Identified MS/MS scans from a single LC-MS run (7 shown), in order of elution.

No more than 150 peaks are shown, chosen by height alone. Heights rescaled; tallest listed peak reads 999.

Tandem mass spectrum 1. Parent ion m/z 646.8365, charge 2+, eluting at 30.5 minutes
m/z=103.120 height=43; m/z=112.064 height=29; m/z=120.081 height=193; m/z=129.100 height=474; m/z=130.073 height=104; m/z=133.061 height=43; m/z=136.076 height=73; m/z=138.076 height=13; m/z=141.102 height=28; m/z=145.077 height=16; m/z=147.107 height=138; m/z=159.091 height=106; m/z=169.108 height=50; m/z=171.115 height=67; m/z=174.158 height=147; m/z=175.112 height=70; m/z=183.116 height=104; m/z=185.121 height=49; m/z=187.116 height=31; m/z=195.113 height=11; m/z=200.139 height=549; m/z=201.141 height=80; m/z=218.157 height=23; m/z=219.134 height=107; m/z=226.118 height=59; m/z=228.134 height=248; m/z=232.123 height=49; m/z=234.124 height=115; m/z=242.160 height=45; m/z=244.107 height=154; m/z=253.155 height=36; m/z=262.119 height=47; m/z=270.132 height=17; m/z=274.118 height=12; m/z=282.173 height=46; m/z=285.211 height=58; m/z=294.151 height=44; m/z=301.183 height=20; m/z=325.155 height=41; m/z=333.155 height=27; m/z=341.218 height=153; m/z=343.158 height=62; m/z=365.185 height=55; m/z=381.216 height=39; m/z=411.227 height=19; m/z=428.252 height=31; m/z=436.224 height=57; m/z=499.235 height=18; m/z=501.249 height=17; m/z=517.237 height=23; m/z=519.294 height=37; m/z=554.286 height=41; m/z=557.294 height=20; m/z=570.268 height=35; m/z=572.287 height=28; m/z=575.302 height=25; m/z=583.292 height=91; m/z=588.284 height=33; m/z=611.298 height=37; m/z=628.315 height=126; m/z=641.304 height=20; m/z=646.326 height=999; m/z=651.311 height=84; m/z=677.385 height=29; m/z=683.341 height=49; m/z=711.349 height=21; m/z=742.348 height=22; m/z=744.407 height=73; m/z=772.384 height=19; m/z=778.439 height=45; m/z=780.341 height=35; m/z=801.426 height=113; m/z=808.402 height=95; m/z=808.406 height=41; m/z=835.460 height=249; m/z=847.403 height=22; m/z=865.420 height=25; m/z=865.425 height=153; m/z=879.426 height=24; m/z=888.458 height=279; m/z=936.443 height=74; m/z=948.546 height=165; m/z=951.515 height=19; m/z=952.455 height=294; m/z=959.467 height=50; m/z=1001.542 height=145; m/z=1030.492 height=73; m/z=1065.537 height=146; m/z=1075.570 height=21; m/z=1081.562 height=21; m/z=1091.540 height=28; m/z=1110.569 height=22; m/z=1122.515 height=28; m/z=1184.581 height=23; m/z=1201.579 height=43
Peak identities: 120.08: imm. F, 200.14: a2, 201.14: a2 M+1, 228.13: b2, 294.15: y2, 341.22: b3, 365.19: y3, 411.23: b4-NH3, 428.25: b4, 436.22: y4, 519.29: y5-CH4SO, 583.29: y5, 711.35: y6, 744.41: y7-CH4SO, 801.43: y8-CH4SO, 808.40: y7, 865.43: y8, 888.46: y9-CH4SO, 952.46: y9, 1001.54: y10-CH4SO, 1065.54: y10
Proposed peptide: NLLSGPQFAAM(ox)K (firm, 99%)
Mods: oxidation on M11
Calculated monoisotopic mass: 1291.6595 Da
Precursor mass error: -0.8 ppm
Cleavages seen: 9 of 11
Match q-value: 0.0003
Further peaks fit a co-eluting peptide: AVWGVEPDYTR (2+), giving 171.12: b2, 651.31: y5, 879.43: y7, 936.44: y8, 1122.52: y9

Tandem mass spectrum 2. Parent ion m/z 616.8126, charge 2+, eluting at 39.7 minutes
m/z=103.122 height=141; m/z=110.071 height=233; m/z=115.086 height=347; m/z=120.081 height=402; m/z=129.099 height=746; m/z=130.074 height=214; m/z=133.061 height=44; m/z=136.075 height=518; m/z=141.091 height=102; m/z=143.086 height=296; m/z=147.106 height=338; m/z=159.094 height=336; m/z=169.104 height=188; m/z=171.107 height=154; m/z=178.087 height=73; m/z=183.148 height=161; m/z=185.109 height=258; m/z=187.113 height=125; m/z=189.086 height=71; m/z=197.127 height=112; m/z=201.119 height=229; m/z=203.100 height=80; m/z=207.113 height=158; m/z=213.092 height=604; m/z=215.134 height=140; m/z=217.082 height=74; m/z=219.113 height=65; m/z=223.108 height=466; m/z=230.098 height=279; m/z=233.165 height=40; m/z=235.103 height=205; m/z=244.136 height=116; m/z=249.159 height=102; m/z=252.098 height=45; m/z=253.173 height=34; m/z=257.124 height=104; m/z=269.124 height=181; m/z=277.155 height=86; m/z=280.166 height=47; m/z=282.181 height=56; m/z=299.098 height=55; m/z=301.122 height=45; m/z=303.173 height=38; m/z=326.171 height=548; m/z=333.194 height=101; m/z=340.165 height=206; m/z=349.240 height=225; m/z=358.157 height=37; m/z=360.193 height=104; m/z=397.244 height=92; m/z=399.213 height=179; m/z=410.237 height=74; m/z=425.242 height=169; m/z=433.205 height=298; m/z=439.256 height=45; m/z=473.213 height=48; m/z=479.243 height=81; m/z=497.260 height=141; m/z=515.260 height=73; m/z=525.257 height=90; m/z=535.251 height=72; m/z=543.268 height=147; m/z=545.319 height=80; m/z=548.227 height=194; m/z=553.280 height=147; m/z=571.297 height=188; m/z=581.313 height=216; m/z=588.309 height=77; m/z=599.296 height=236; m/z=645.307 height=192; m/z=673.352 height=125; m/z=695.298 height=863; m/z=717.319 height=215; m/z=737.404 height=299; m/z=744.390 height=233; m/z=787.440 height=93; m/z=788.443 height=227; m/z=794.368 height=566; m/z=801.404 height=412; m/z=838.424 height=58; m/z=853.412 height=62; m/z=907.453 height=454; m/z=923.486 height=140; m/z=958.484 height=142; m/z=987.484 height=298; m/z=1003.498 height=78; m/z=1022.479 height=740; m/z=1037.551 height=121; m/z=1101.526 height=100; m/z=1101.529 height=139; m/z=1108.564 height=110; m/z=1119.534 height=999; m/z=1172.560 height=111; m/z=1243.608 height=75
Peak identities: 120.08: imm. F, 183.15: a2, 326.17: b3, 425.24: int PDLV, 433.21: y4, 439.26: b4, 548.23: y5, 695.30: y6, 794.37: y7, 907.45: y8, 1022.48: y9, 1101.53: y10-H2O, 1119.53: y10
Proposed peptide: IPDLVFDGNDK (firm, 99%)
Mods: none
Calculated monoisotopic mass: 1231.6085 Da
Precursor mass error: +1.8 ppm
Cleavages seen: 7 of 10
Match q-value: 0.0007
Further peaks fit a co-eluting peptide: KATETAAAVDVPALEMVK (3+), giving 673.35: b7, 744.39: b8, 787.44: y7, 958.48: b10

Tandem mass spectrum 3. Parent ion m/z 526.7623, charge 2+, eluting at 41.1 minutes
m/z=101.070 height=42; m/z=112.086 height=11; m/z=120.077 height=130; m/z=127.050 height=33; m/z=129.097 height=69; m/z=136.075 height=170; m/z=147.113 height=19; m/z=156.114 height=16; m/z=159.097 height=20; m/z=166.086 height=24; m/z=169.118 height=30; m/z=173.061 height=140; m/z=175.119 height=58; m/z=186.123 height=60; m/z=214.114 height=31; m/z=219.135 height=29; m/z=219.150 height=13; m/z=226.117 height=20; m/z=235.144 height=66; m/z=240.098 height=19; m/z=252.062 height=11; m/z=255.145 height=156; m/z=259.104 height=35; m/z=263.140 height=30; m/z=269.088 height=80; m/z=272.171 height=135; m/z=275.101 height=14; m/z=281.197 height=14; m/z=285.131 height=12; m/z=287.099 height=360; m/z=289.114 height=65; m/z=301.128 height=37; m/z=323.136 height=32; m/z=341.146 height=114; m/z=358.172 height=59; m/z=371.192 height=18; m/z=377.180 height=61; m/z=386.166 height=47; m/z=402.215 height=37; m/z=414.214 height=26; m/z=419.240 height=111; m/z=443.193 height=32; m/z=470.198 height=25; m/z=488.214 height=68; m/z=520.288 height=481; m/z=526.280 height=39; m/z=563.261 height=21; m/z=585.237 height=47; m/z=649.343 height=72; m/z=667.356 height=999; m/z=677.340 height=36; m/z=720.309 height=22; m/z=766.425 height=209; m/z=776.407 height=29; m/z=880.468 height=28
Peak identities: 112.09: imm. R-NH3, 175.12: y1, 255.15: y2-NH3, 259.10: a3, 269.09: b3-H2O, 272.17: y2, 287.10: b3, 358.17: a4, 386.17: b4, 402.22: y3-NH3, 419.24: y3, 520.29: y4, 649.34: y5-H2O, 667.36: y5, 766.43: y6, 880.47: y7
Proposed peptide: DGNVFTFPR (firm, 99%)
Mods: none
Calculated monoisotopic mass: 1051.5087 Da
Precursor mass error: +1.3 ppm
Cleavages seen: 7 of 8
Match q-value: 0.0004

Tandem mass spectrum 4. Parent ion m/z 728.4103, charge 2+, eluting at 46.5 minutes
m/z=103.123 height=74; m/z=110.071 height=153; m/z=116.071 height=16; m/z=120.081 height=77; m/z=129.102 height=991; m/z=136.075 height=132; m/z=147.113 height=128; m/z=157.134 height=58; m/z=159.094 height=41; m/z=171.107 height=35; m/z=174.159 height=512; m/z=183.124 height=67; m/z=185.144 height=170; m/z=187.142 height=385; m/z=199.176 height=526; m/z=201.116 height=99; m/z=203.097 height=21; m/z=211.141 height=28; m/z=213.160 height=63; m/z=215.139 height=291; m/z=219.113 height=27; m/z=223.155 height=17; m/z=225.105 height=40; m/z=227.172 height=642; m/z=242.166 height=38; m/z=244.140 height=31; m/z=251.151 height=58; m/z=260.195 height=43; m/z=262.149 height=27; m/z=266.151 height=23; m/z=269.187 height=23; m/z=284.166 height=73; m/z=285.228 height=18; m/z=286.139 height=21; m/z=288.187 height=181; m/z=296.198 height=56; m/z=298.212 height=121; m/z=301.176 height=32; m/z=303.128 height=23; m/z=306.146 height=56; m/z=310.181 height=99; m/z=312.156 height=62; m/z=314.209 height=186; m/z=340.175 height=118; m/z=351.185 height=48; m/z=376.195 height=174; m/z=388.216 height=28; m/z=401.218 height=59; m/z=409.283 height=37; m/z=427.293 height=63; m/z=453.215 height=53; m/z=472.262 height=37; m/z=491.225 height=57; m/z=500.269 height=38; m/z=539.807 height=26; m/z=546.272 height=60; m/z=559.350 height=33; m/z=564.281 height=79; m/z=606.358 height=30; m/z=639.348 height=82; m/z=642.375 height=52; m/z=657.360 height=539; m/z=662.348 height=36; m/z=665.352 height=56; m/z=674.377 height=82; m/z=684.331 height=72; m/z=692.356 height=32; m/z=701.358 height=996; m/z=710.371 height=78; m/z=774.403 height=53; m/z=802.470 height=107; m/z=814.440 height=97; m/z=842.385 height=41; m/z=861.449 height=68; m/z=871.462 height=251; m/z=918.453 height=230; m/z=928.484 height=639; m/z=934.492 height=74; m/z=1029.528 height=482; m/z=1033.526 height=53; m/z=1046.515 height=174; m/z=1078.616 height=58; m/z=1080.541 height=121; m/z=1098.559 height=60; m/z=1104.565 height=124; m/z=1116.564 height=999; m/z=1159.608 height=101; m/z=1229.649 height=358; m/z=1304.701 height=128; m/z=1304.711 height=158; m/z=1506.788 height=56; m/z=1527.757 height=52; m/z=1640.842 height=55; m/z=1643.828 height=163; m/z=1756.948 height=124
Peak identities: 227.17: b2, 244.14: y2-H2O, 262.15: y2, 296.20: int LIS-H2O, 303.13: int STGG, 314.21: int LIS, 376.20: y3, 409.28: b4-H2O, 427.29: b4, 491.23: y4, 642.38: b7, 684.33: y6-NH3, 701.36: y6, 814.44: y7, 871.46: y8, 928.48: y9, 1029.53: y10, 1098.56: y11-H2O, 1116.56: y11, 1229.65: y12
Proposed peptide: LLISTGGLPLDNSR (firm, 99%)
Mods: none
Calculated monoisotopic mass: 1454.8093 Da
Precursor mass error: -2.2 ppm
Cleavages seen: 10 of 13
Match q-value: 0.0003

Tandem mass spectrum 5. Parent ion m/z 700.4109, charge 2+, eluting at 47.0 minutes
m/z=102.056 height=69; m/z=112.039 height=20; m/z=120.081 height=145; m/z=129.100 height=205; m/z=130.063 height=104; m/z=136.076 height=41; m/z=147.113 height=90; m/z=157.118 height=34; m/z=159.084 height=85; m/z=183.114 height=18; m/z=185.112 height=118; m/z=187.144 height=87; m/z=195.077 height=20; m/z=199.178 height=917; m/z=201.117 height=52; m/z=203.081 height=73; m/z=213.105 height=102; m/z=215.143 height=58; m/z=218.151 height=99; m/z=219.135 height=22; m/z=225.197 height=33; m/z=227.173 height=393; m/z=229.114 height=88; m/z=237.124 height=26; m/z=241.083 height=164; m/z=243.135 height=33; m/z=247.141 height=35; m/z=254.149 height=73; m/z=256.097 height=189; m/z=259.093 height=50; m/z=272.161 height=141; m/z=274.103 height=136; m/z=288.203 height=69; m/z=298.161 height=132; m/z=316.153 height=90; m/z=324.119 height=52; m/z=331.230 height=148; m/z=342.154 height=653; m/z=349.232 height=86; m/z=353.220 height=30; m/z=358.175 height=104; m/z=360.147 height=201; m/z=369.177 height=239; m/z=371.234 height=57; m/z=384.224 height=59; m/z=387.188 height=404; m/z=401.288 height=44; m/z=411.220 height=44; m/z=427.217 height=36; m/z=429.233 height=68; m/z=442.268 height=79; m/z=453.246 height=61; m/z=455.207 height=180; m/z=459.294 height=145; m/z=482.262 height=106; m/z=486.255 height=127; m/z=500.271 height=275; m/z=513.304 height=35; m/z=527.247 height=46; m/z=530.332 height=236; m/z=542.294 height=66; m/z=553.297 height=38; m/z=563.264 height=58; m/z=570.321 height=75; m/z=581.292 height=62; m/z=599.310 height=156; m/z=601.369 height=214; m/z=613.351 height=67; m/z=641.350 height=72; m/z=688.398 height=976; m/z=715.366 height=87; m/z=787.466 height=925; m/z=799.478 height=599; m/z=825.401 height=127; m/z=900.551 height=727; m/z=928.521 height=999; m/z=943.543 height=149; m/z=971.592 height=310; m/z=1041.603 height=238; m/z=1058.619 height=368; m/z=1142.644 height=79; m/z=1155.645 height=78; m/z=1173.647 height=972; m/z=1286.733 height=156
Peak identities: 129.10: y1-H2O, 147.11: y1, 199.18: a2, 218.15: y2, 227.17: b2, 254.15: int SAL-H2O, 272.16: int SAL, 274.10: int DSA, 331.23: y3, 384.22: int AAQL, 387.19: int LDSA, 411.22: b4-H2O, 429.23: b4, 442.27: y4-NH3, 459.29: y4, 482.26: b5-H2O, 500.27: b5, 513.30: y5-NH3, 530.33: y5, 601.37: y6, 613.35: b6, 688.40: y7, 787.47: y8, 900.55: y9, 971.59: y10, 1041.60: y11-NH3, 1058.62: y11, 1155.65: y12-H2O, 1173.65: y12, 1286.73: y13
Proposed peptide: ILDSALVSAAQLAK (firm, 99%)
Mods: none
Calculated monoisotopic mass: 1398.8082 Da
Precursor mass error: -0.7 ppm
Cleavages seen: 13 of 13
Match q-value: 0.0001

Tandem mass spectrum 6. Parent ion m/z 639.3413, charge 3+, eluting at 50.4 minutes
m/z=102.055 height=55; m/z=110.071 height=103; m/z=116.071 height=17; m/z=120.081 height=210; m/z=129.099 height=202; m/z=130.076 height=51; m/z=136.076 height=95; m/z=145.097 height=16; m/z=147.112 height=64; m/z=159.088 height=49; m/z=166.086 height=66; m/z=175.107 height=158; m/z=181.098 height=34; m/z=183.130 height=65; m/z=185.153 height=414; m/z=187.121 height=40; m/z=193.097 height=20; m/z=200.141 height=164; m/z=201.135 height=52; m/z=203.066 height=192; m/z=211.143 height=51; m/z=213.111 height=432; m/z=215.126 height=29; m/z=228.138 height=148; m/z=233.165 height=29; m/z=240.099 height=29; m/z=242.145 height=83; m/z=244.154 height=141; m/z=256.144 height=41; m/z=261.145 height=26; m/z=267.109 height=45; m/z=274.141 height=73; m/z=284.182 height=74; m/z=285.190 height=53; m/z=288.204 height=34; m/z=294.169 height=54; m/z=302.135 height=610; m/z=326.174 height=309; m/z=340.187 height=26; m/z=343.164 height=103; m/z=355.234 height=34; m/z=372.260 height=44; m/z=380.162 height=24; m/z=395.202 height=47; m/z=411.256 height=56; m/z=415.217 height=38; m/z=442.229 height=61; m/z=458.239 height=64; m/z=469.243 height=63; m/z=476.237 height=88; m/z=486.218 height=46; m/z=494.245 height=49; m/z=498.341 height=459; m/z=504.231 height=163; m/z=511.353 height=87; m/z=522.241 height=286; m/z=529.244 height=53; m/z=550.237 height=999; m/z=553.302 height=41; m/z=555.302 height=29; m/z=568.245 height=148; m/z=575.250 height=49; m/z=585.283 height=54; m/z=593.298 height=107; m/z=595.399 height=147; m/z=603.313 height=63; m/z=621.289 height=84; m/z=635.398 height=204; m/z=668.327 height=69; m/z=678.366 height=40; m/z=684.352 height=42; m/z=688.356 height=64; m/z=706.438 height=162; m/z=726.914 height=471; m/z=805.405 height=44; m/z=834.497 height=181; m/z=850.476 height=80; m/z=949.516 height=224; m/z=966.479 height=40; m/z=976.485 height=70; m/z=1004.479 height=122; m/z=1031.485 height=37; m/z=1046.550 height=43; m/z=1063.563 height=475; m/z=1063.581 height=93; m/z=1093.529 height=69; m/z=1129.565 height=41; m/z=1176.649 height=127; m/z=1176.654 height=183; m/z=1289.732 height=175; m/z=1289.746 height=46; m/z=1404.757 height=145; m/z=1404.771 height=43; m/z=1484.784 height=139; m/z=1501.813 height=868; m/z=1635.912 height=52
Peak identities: 110.07: imm. H, 203.07: b2, 274.14: a3, 288.20: y2, 302.14: b3, 343.16: int LND, 415.22: b4, 498.34: y4, 553.30: int PDLLN, 635.40: y5, 668.33: int PDLLND, 706.44: y6, 834.50: y7, 949.52: y8, 1063.56: y9, 1176.65: y10, 1289.73: y11, 1404.76: y12, 1484.78: y13-NH3, 1501.81: y13
Proposed peptide: SDVIPDLLNDQAHPILR (good, 90%)
Mods: none
Calculated monoisotopic mass: 1915.0163 Da
Precursor mass error: -7.4 ppm
Cleavages seen: 13 of 16
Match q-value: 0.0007

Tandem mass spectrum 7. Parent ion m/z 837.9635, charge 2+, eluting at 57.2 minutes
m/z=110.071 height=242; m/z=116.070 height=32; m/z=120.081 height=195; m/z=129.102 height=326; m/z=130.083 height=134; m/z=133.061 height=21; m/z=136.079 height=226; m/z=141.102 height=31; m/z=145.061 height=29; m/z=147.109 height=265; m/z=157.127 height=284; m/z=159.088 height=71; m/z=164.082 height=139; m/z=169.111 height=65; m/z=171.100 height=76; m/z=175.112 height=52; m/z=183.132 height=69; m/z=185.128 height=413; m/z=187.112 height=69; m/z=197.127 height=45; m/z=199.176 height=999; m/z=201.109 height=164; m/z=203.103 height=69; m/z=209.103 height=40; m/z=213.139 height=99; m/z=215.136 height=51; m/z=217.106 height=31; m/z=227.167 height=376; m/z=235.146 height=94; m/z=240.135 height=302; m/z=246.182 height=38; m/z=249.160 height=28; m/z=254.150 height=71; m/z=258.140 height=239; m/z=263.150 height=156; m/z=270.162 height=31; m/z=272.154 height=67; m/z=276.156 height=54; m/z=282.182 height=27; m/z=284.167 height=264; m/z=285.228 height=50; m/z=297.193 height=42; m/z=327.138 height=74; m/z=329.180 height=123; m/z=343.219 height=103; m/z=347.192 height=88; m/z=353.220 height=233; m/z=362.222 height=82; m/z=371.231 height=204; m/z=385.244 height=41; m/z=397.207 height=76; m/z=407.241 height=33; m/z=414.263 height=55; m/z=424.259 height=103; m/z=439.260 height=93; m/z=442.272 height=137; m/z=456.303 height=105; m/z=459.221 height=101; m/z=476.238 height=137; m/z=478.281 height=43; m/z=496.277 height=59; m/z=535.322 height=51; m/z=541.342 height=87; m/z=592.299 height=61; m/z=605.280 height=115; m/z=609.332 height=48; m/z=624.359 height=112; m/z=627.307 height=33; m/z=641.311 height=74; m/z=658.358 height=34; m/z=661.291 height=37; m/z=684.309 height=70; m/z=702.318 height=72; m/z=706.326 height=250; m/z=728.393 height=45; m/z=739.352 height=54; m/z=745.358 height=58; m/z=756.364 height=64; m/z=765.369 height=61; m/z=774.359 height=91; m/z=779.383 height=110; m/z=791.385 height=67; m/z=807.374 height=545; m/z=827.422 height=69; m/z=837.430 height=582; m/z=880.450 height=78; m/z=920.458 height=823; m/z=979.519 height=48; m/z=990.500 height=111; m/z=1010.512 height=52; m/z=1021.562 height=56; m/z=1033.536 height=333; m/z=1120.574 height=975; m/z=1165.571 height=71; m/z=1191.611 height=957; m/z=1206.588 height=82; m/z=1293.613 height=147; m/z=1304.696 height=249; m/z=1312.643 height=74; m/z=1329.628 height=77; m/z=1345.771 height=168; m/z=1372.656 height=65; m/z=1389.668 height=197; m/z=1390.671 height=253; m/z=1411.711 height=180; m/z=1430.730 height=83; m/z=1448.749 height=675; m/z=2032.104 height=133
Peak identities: 129.10: y1-H2O, 276.16: y2, 329.18: y3-H2O, 347.19: y3, 353.22: b4-H2O, 371.23: b4, 385.24: int LASI, 476.24: y4, 605.28: y5, 706.33: y6, 807.37: y7, 920.46: y8, 1033.54: y9, 1120.57: y10, 1191.61: y11, 1304.70: y12, 1430.73: y14-H2O, 1448.75: y14
Proposed peptide: LIGSLASILTTEEAEK (firm, 99%)
Mods: none
Calculated monoisotopic mass: 1673.9087 Da
Precursor mass error: +2.2 ppm
Cleavages seen: 12 of 15
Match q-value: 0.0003

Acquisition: Peptides were generated by digestion with trypsin.